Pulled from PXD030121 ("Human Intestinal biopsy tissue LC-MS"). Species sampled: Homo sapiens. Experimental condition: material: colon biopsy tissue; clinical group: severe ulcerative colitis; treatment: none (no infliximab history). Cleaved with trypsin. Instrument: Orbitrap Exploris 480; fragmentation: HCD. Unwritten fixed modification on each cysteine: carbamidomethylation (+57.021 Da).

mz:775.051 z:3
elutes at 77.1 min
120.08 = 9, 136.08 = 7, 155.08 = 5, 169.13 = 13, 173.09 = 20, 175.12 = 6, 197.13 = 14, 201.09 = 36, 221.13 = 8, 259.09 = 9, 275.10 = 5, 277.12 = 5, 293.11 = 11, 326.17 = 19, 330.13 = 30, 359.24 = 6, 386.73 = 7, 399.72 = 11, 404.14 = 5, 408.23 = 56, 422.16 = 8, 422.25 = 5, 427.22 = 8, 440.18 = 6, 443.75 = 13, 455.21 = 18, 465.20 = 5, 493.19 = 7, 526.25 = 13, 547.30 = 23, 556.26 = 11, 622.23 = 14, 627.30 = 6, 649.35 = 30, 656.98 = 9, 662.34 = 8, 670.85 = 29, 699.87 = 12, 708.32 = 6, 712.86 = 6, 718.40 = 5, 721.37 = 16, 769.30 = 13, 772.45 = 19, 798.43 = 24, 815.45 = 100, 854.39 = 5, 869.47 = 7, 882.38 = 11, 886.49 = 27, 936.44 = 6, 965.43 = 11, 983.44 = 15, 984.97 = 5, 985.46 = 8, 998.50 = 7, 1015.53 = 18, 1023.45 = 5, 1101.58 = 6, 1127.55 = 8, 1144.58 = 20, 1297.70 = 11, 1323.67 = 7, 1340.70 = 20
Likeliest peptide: AEEYEFLTPVEEAPK[Carbamyl]GMLAR - 0.90
Calculated monoisotopic mass: 2322.1202 Da
Intensity explained: 82%
Backbone bonds with an ion: 15 of 19
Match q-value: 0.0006
From protein: Rho GDP-dissociation inhibitor 1 (ARHGDIA, P52565)
Measured neutral mass: 2322.131 Da
Peak labels:
mz,ion
815.45,y7
408.23,y7^2
201.09,b2
330.13,b3
670.85,y12^2
886.49,y8
798.43,y7-NH3
547.30,y5
1144.58,y10
1340.70,y12
173.09,a2
326.17,PVE internal
1015.53,y9
455.21,PVEE internal
721.37,y13^2
983.44,b8
197.13,PV internal
622.23,b5
169.13,PV-CO internal
443.75,y8^2
526.25,PVEEA internal
769.30,b6
293.11,EY internal
965.43,b8-H2O
399.72,y7-NH3^2
882.38,b7
259.09,EE internal
120.08,immonium F
427.22,TPVE internal
662.34,y12-NH3^2
422.16,EEY internal
1127.55,y10-NH3
493.19,b4
1323.67,y12-NH3
869.47,y8-NH3
998.50,y9-NH3
136.08,immonium Y
440.18,YEF internal
712.86,y13-NH3^2
175.12,y1
359.24,y3
718.40,y6
277.12,EF internal
275.10,EY-H2O internal
854.39,a7
465.20,a4
404.14,EEY-H2O internal